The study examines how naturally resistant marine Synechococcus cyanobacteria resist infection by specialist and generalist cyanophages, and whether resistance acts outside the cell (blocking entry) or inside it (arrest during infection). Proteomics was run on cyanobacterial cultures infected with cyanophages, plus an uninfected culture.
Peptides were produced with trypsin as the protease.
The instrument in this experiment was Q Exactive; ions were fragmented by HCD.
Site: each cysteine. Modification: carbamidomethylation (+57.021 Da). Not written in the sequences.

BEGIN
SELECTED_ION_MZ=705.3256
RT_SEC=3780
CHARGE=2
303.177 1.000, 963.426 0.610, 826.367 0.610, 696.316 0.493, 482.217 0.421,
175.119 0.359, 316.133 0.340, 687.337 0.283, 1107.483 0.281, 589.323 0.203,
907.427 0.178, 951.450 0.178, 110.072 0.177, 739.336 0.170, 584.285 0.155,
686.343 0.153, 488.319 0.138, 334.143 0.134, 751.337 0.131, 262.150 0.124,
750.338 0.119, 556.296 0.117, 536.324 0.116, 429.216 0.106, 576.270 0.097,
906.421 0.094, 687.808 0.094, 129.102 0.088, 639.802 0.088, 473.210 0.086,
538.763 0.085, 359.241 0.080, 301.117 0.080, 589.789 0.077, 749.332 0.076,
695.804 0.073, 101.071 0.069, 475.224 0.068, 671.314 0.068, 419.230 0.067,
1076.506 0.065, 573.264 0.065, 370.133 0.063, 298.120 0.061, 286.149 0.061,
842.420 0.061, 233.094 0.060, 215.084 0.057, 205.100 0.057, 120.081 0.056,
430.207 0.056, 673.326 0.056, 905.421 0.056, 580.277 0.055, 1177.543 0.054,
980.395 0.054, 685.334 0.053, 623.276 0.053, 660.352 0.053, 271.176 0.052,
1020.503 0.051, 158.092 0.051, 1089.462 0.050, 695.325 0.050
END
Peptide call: MTTIHSYTGDQR
Chance of being right: 99%
Elemental formula: C58H92N18O21S
Monoisotopic mass: 1408.6405 Da
Explained intensity: 64%
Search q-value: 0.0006
Measured neutral mass: 1408.637 Da
Specificity: one end was not made by the enzyme
Residues the ladder does not order: G9-D10
Assignments:
101.07  immonium Q
110.07  immonium H
158.09  y1-17
175.12  y1
205.10  a2
215.08  b2-18
233.09  b2
286.15  y2-17
303.18  y2
316.13  b3-18
334.14  b3
429.22  b4-18
473.21  y8-18(2+)
475.22  y4
482.22  y8(2+)
538.76  y9(2+)
576.27  y5
580.28  y10-18(2+)
584.29  b5
639.80  y11(2+)
671.31  b6
696.32  p-18(2+)
739.34  y6
826.37  y7
963.43  y8
1076.51  y9
1089.46  b10-18
1107.48  b10
1177.54  y10